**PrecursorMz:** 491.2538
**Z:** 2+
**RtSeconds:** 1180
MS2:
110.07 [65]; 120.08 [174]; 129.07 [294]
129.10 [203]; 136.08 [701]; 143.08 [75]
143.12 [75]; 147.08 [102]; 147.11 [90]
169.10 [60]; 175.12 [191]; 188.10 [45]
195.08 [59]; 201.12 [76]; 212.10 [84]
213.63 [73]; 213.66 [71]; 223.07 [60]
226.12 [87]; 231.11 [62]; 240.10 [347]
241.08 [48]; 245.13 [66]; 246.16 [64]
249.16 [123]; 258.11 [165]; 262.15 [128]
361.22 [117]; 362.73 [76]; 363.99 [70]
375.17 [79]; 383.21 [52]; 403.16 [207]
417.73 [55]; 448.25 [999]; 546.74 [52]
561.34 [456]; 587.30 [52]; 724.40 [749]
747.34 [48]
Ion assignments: 175.12 = y1, 262.15 = y2, 361.22 = y3, 448.25 = y4, 561.34 = y5, 724.40 = y6, 258.11 = b2, 245.13 = y2-NH3, 417.73 = y7-H2O²⁺, 240.10 = b2-H2O, 241.08 = b2-NH3, 403.16 = b3-H2O, 201.12 = internal-IS, 136.08 = imm(Y)
Sequence: EQYISVSR
Certainty: 99%
Modifications: none
Elemental formula: C42H68N12O15
Precursor error: +0.3 ppm
Share of listed intensity explained: 65%
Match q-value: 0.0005
From protein: pancreatic elastase (cela1.3, A0A8M9PRR3)
Residues: 113-120
Measured neutral mass: 980.493 Da

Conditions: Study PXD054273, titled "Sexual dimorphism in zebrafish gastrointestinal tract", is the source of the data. Organism: Danio rerio. Sample conditions: material: gastrointestinal tract. The sample was digested using trypsin. Mass spectrometer Q Exactive HF, fragmentation HCD.